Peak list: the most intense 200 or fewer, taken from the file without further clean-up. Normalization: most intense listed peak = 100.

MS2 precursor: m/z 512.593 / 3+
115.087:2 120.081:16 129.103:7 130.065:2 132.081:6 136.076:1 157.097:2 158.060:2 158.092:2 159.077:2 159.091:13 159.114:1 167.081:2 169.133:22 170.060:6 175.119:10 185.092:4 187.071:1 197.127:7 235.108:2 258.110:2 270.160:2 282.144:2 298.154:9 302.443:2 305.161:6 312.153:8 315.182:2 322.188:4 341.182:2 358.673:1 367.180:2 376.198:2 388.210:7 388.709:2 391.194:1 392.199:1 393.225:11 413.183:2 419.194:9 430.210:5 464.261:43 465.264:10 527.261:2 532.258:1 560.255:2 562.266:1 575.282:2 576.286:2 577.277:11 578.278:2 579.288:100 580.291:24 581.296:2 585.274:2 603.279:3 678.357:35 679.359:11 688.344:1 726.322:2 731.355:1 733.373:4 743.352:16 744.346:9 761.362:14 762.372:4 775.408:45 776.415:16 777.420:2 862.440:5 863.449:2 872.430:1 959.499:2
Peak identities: y5 at 579.288, y7 at 775.408, y4 at 464.261, y6 at 678.357, y5 M+1 at 580.291, internal PV-CO at 169.133, y7 M+1 at 776.415, b6-H2O at 743.352, immonium F at 120.081, b6 at 761.362, immonium W at 159.091, y3 at 393.225, y6 M+1 at 679.359, b4 at 577.277, y1 at 175.119, y4 M+1 at 465.264, b2-NH3 at 298.154, internal PVD at 312.153, y7++ at 388.210, internal PV at 197.127, y2-NH3 at 305.161, y8 at 862.440, b3 at 430.210, internal PS at 185.092, y2 at 322.188, b6 M+1 at 762.372, internal DAA at 258.110, y5 M+2 at 581.296, b2 at 315.182, y7 M+2 at 777.420, internal PS-H2O at 167.081, internal DA-CO at 159.077, y8 M+1 at 863.449, y9 at 959.499, internal PS-CO at 157.097, b4 M+1 at 578.278, y3-NH3 at 376.198, y7++ M+1 at 388.709, b4-NH3 at 560.255, b2++ at 158.092, b3-NH3 at 413.183, internal PSP at 282.144, internal DA at 187.071, y5-NH3 at 562.266
ID: WKN[Deamidated]FPSPVDAAFR
Assignment confidence: 99%
Other contenders: -
PTMs: deamidation on N3
Elemental formula: C73H102N18O19
Monoisotopic mass: 1534.7569 Da
Matched intensity: 86%
Cleavages seen: 11 of 12
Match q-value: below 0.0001
Protein match: Hemopexin (HPX, P02790)
Position in protein: 90-102
Species: Homo sapiens

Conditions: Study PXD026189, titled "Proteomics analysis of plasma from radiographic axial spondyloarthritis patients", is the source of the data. Organism of origin: Homo sapiens. Sample details: material: depleted plasma; treatment: adalimumab; clinical group: axial spondyloarthritis, responder. The protein sample was treated with trypsin for digestion. Spectra from Q Exactive HF.